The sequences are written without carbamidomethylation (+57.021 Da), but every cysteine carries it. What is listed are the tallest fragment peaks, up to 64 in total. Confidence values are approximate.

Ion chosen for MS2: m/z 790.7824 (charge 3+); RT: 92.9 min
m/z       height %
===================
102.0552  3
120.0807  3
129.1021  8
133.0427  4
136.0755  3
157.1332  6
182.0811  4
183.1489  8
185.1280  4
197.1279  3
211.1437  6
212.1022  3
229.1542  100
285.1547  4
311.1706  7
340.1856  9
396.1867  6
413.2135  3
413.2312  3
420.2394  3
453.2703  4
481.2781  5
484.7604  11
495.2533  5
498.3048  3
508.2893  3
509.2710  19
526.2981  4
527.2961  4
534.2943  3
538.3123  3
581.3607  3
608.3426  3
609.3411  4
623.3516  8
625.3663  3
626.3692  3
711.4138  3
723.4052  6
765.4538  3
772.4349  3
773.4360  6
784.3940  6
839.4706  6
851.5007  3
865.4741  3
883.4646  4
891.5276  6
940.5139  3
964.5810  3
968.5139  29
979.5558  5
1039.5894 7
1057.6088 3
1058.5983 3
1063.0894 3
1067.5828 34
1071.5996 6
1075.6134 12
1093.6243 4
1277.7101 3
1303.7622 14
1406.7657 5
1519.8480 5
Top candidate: ALN[+0.9840]RIAAQEVPIEIKPVNPSPL
Confidence in the match: strong
Competing matches: none
Molecular formula: C107H180N28O32
Mass error: -2.7 ppm
Intensity explained: 78%
Bond coverage: 11 of 21
Stretches of unproven order: A1-L2, N3-A7, P11-I12, P16-N18, P19-S20, P21-L22
Labelled peaks: 102.0552 imm E, 157.1332 a2, 185.1280 b2, 197.1279 internal VP, 211.1437 y2-H2O, 212.1022 internal NP, 229.1542 y2, 311.1706 internal PVN, 340.1856 internal PIE, 396.1867 internal NPSP, 420.2394 b8²⁺, 453.2703 internal PIEI, 484.7604 b9²⁺, 495.2533 internal PVNPS, 498.3048 internal LN[+0.9840]RI, 509.2710 y5-H2O, 534.2943 b10²⁺, 538.3123 y10-H2O²⁺, 581.3607 internal PIEIK, 608.3426 y6-H2O, 623.3516 b6-NH3, 711.4138 b7, 723.4052 y7, 839.4706 b8, 851.5007 y8, 940.5139 a9, 964.5810 y9, 968.5139 b9, 979.5558 b18²⁺, 1039.5894 a10, 1063.0894 b20-NH3²⁺, 1067.5828 b10, 1071.5996 b20²⁺, 1075.6134 y10-H2O, 1093.6243 y10, 1277.7101 b12, 1303.7622 y12, 1406.7657 b13, 1519.8480 b14

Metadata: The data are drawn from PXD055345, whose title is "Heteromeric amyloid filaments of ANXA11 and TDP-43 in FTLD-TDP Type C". Sample source (organism): Homo sapiens. Experimental condition: material: prefrontal cortex, sarkosyl-insoluble filament extract; clinical group: FTLD-TDP type C; extract: sarkosyl-insoluble, chymotrypsin digest; fraction: 4. Protease: chymotrypsin. MS2 spectra: HCD, acquired on Q Exactive Plus.